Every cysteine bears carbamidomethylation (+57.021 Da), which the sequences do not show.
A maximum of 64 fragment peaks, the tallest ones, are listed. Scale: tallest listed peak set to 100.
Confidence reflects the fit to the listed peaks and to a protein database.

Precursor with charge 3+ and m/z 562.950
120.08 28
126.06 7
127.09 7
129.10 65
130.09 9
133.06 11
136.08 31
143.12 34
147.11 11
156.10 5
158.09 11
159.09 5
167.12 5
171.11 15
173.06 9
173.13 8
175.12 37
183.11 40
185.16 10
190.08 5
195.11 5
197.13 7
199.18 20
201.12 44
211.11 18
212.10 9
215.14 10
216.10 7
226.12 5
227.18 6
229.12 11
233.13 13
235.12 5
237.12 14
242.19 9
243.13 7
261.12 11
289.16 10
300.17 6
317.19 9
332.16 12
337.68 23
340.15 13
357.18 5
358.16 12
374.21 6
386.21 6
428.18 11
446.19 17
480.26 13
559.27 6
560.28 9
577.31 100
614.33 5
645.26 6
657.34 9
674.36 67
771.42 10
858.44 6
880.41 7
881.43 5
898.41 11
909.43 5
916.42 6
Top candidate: EVELKN(+0.98)DSPPPYAAR - good, 85%
Modifications: deamidation on N6
Chemical formula: C74H115N19O26
Explained intensity: 58%
Backbone bonds with an ion: 9 of 14
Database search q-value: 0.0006
Residues whose order the peaks leave open: E1-V2, L4-D7
Assigned peaks: y1 = 175.12, y3 = 317.19, y4 = 480.26, y5 = 577.31, y5 2+ = 289.16, y6 = 674.36, y6 2+ = 337.68, y7 = 771.42, y7 2+ = 386.21, y8 = 858.44, b2 = 229.12, b3 = 358.16, b8 = 916.42, y1-NH3 = 158.09, y3-NH3 = 300.17, y5-NH3 = 560.28, y6-NH3 = 657.34, b2-H2O = 211.11, b3-H2O = 340.15, b8-H2O = 898.41, a2 = 201.12, int(PP-CO) = 167.12, int(PP) = 195.11, int(EL-CO) = 215.14, int(PY-CO) = 233.13, int(LK) = 242.19, int(EL) = 243.13, int(PY) = 261.12, int(PYA) = 332.16, int(KN(+0.98)DS) = 446.19, immonium Y = 136.08

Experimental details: Enzyme used for proteolysis: trypsin. Fragmented using HCD.